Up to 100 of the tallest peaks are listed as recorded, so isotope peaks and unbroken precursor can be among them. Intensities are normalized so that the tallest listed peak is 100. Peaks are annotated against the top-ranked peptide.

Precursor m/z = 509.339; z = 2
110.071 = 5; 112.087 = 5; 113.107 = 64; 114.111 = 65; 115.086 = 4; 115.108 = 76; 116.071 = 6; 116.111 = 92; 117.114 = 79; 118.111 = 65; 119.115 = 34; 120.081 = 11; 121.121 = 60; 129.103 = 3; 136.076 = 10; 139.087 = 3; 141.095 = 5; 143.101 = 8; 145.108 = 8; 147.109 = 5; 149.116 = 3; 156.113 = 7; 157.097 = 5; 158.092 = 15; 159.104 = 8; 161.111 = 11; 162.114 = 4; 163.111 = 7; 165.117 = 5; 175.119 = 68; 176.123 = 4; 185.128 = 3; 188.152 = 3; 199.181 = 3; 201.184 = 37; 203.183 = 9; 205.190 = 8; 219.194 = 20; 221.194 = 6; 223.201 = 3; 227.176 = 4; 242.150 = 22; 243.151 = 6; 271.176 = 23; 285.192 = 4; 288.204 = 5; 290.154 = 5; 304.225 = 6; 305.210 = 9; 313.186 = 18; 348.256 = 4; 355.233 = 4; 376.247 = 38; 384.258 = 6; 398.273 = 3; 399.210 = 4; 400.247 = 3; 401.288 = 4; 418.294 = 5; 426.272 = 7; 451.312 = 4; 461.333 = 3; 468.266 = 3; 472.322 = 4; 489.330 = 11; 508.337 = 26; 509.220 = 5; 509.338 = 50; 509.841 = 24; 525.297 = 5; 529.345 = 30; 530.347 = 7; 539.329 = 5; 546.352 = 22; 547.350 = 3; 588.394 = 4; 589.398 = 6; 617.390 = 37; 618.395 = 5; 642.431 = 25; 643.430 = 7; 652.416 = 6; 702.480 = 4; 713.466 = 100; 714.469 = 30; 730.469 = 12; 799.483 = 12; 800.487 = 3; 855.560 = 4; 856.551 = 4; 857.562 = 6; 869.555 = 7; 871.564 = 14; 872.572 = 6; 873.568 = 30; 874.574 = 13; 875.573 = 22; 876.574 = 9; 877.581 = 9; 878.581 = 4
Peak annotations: 112.087 -> immonium R-NH3; 113.107 -> reporter ion; 114.111 -> reporter ion; 115.108 -> reporter ion; 116.111 -> reporter ion; 117.114 -> reporter ion; 118.111 -> reporter ion; 119.115 -> reporter ion; 121.121 -> reporter ion; 158.092 -> y1-NH3; 175.119 -> y1; 176.123 -> y1 iso1; 242.150 -> int(IGA); 243.151 -> int(IGA) iso1; 271.176 -> y2-NH3; 288.204 -> y2; 305.210 -> cleaved tag; 348.256 -> a1; 355.233 -> int(IGAI); 376.247 -> b1; 384.258 -> y3-NH3; 401.288 -> y3; 461.333 -> a2; 472.322 -> y4; 489.330 -> b2; 509.338 -> parent^2; 509.841 -> parent^2 iso1; 529.345 -> y5; 530.347 -> y5 iso1; 546.352 -> b3; 547.350 -> b3 iso1; 589.398 -> a4; 617.390 -> b4; 618.395 -> b4 iso1; 642.431 -> y6; 643.430 -> y6 iso1; 702.480 -> a5; 730.469 -> b5
Proposed sequence: (itraq8)-AIGAILR
Reliability: 99%
Mods: an iTRAQ 8-plex tag on the N-terminus
Neutral mass: 1016.663 Da
Order not fixed by the main ion series: none

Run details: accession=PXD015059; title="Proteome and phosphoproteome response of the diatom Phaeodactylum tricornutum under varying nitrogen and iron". Sample organism: Phaeodactylum tricornutum. Conditions of this sample: material: cells. The digestion used trypsin. The mass spectrometer used for acquisition was LTQ Orbitrap Velos.